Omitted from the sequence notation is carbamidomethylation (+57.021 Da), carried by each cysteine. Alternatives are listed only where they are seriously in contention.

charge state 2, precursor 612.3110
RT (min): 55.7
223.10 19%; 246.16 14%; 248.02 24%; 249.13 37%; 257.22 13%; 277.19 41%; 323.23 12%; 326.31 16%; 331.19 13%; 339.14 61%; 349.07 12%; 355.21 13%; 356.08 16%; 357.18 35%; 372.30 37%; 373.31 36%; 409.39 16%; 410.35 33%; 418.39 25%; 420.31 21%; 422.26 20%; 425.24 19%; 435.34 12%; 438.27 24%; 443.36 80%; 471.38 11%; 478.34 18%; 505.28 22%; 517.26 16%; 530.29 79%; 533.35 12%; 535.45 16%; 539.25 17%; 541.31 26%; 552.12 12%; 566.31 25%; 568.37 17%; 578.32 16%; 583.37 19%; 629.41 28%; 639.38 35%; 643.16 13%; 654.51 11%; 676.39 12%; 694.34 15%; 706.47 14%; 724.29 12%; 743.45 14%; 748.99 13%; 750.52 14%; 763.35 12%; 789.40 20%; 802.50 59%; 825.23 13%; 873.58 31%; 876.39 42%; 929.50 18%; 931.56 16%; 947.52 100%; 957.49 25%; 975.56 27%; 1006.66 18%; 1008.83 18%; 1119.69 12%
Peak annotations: 372.30 is y(3); 443.36 is y(4); 530.29 is y(5); 629.41 is y(6); 789.40 is y(7); 876.39 is y(8); 947.52 is y(9); 277.19 is b(2); 435.34 is b(4); 694.34 is b(6); 257.22 is y(2)-18; 355.21 is y(3)-17; 425.24 is y(4)-18; 929.50 is y(9)-18; 676.39 is b(6)-18; 763.35 is b(7)-18; 931.56 is b(9)-18; 249.13 is a(2)
Best hit: LYASCVSAPQK
Certainty: confident, 99%
Next best: none close
Intensity explained: 38% | Bond coverage: 7 of 10 | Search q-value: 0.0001 | Residues whose order the peaks leave open: L1-Y2, P9-K11

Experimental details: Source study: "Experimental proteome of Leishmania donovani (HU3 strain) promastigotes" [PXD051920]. The material is from Leishmania donovani. Conditions of this sample: strain: HU3; material: promastigote cells; time: mid-logarithmic growth phase; medium: RPMI with 10% fetal bovine serum and hemin. Proteolytic enzyme: trypsin. The instrument in this experiment was LTQ Orbitrap Velos. Fragment masses are of low resolution, good to about 0.5 m/z.